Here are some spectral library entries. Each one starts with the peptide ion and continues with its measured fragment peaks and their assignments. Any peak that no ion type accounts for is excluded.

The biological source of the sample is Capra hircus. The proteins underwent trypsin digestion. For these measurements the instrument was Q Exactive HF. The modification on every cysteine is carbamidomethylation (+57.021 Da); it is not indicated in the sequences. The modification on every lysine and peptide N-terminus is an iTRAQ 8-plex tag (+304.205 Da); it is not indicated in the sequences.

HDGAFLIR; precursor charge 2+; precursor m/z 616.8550
110.07 729 imm(H)
112.09 106 imm(R-NH3)
158.09 134 y1-NH3+
175.12 764 y1+
244.09 118 int. DGA
271.18 128 y2-NH3+
276.13 86 int. GAF
288.20 75 y2+
305.21 74 tag ion
343.18 257 b4++
384.26 54 y3-NH3+
389.22 108 int. GAFL
401.29 61 y3+
414.27 92 a1+
416.72 94 b5++
442.27 110 b1+
557.29 113 b2+
676.42 999 y6+
685.35 121 b4+
774.42 67 y7-NH3+
791.44 285 y7+
804.43 65 a5+
832.42 184 b5+
945.50 81 b6+
Probability correct: 99%

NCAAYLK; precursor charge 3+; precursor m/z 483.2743
133.04 218 imm(C(cam))
136.08 999 imm(Y)
207.11 42 int. AY-CO
235.11 14 int. AY
305.21 80 tag ion
391.26 25 a1+
419.25 409 b1+
451.31 512 y1+
551.29 116 a2+
564.40 221 y2+
579.28 321 b2+
622.32 108 a3+
633.29 21 b3-NH3+
650.32 352 b3+
693.36 94 a4+
704.33 20 b4-NH3+
721.36 372 b4+
727.46 69 y3+
798.50 29 y4+
856.42 41 a5+
884.42 43 b5+
Probability correct: 99%

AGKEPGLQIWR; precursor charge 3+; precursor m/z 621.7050
101.07 295 imm(Q)
102.06 221 imm(E)
158.09 121 y1-NH3+
159.09 278 imm(W)
175.12 791 y1+
268.17 139 int. PGL
344.17 148 y2-NH3+
361.20 144 y2+
376.25 470 b1+
396.22 235 int. PGLQ
433.27 275 b2+
474.28 145 y3+
497.81 273 b4++
574.85 180 b6++
602.35 131 y4+
695.41 181 b8++
772.44 140 y6+
852.48 172 y7-NH3+
869.50 999 y7+
980.54 134 y8-H2O+
998.54 211 y8+
Probability correct: 99%